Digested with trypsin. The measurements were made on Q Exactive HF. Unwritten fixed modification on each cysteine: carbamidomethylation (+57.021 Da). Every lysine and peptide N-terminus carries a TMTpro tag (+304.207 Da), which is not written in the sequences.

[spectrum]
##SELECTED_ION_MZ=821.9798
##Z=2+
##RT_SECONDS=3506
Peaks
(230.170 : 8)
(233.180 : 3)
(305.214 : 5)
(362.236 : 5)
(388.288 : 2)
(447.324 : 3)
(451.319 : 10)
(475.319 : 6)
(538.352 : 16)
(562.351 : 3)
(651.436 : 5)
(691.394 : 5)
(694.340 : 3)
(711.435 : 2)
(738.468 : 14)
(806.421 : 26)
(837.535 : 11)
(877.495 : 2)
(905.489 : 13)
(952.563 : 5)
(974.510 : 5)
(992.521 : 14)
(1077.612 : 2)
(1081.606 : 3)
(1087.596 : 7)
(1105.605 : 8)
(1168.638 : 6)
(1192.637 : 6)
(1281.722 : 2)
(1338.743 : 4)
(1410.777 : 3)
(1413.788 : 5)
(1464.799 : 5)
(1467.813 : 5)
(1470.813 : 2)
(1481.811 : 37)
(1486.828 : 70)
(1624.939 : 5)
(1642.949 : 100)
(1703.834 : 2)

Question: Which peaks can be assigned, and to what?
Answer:
ion	m/z
y(1)	451.319
y(2)	538.352
y(3)	651.436
y(4)	738.468
y(5)	837.535
y(6)	952.563
y(7)	1081.606
y(8)	1168.638
y(9)	1281.722
b(1)	362.236
b(2)	475.319
b(3)	562.351
b(4)	691.394
b(5)	806.421
b(6)	905.489
b(7)	992.521
b(8)	1105.605
b(9)	1192.637
b(7)-H2O	974.510
b(8)-H2O	1087.596
a(2)	447.324
a(6)	877.495
a(8)	1077.612
precursor	1642.949
whole tag	305.214

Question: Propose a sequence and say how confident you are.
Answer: GLSEDVSISK (confidence 99%)

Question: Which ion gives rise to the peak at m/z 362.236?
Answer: At m/z 362.236 the ion is b(1), which denotes the first residue (G), charge 1+.

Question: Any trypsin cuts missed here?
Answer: Zero.

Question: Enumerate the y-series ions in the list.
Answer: y1, y2, y3, y4, y5, y6, y7, y8 and y9.

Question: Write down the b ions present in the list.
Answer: b1, b2, b3, b4, b5, b6, b7, b8 and b9.